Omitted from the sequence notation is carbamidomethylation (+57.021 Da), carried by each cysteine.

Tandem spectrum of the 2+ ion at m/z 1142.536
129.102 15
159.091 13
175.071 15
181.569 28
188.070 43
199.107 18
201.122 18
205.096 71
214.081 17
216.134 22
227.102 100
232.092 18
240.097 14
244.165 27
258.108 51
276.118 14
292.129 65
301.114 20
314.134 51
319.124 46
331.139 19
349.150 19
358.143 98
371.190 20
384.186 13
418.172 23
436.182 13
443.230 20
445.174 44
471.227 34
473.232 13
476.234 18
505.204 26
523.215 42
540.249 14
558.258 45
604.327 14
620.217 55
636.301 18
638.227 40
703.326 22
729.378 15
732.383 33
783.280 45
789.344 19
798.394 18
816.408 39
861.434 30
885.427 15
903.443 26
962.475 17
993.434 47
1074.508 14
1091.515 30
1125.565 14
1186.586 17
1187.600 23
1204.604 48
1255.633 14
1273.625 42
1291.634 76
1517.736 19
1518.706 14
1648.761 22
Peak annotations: y1 205.10 | y2 292.13 | y3 349.15 | y4 436.18 | y5 523.22 | y6 636.30 | y9 993.43 | b3 276.12 | b5 476.23 | b6 604.33 | b7 732.38 | b8 861.43 | b9 962.48 | b10 1091.52 | b11 1204.60 | b12 1291.63 | b14 1517.74 | b15 1648.76 | y3-H2O 331.14 | y4-H2O 418.17 | y5-H2O 505.20 | b3-H2O 258.11 | b4-H2O 371.19 | b11-H2O 1186.59 | b12-H2O 1273.63 | int(SS) 175.07 | int(PE-CO) 199.11 | int(SI) 201.12 | int(SSG-H2O) 214.08 | int(SK) 216.13 | int(PE) 227.10 | int(SSG) 232.09 | int(SPE) 314.13 | int(SSGS) 319.12 | int(PEM) 358.14 | int(SPEM) 445.17 | int(PEMI) 471.23 | int(SKQE) 473.23 | int(PEMIS) 558.26 | imm. W 159.09
Shortlist:
#1 STSISKQETELSPEMISSGSW | secure
Modifications: none
Protein's organism: Homo sapiens
Neutral mass: 2283.057 Da
Order not shown by the fragments: S1-S3, I4-S5, P13-E14

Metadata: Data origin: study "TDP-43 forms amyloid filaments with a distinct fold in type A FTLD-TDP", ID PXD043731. The sample was sourced from Homo sapiens. Proteolysis: chymotrypsin. Which instrument and fragmentation? Orbitrap Eclipse and HCD.